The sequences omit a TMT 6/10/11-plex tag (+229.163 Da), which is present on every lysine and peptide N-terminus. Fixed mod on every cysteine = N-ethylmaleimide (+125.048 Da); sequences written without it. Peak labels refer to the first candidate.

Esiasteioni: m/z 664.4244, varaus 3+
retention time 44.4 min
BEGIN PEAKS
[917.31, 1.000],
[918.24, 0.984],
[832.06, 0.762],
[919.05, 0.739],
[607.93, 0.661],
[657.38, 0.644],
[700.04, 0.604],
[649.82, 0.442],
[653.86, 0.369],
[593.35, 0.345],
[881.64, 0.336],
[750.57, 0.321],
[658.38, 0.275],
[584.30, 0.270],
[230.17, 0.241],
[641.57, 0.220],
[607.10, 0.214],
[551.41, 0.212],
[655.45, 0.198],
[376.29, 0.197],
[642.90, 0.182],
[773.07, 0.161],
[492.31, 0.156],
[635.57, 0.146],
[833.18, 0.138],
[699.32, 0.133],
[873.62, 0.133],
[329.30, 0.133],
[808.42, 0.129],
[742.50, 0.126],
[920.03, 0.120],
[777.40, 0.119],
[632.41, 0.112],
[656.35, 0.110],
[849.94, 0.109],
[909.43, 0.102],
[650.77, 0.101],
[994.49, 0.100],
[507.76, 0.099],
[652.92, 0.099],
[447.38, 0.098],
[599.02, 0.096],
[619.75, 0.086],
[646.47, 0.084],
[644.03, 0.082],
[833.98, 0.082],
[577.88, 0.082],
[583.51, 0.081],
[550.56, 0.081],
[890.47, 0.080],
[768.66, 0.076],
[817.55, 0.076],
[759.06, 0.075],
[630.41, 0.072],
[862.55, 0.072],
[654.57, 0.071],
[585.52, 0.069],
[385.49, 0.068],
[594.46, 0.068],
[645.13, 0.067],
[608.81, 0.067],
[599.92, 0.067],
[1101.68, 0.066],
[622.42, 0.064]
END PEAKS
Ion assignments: 329.30 = b1 | 376.29 = y1 | 447.38 = y2 | 492.31 = b2 | 551.41 = y6²⁺ | 593.35 = b3 | 594.46 = b3 M+1 | 599.02 = y7-H2O²⁺ | 607.93 = y7²⁺ | 657.38 = y4 | 658.38 = y4 M+1 | 700.04 = y9²⁺ | 750.57 = y10²⁺ | 773.07 = b10²⁺ | 777.40 = b5 | 808.42 = b11²⁺ | 832.06 = y11²⁺ | 890.47 = b6 | 1101.68 = y6
Interpretation: VYTPSISKPLAK, 0.99
Elemental formula: C85[13C]12H162N17[15N]3O23
Theoretical neutral mass: 1990.2435 Da
Bonds covered: 8 of 11
Protein match: Threonylcarbamoyladenosine tRNA methylthiotransferase (Cdkal1, Q91WE6)
Position in protein: 496-507
Protein's organism: Mus musculus

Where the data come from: The analysed material came from Mus musculus. Digested with trypsin. Spectra were recorded on LTQ Orbitrap Velos using CID fragmentation. Fragment tolerance: 0.5 m/z.